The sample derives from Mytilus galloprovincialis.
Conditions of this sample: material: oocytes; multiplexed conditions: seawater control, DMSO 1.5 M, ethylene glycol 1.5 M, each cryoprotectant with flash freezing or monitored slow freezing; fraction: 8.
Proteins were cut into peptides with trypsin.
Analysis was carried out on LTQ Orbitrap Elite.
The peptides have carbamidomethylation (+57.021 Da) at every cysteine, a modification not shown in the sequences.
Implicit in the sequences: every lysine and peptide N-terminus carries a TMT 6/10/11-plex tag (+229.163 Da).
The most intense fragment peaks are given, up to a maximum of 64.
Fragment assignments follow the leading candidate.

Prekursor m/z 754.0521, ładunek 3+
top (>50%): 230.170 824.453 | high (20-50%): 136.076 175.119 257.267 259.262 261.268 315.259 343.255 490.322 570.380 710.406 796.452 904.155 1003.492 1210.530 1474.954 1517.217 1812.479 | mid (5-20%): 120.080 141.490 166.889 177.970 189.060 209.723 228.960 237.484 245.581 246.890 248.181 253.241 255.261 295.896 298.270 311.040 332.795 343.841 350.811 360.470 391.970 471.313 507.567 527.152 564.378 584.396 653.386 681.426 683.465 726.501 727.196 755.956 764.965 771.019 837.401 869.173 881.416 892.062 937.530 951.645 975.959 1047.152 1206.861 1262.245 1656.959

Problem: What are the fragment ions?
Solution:
y1 175.119
y9 1210.530
b1 343.255
b2 490.322
b3 653.386
b4 710.406
b5 824.453
b6 937.530
a1 315.259
a5 796.452
imm(F) 120.080
imm(Y) 136.076
whole tag 230.170

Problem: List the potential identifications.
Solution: IFYGNLLGEENCFLWR (near certain)

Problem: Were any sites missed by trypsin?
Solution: Missed cleavages: none.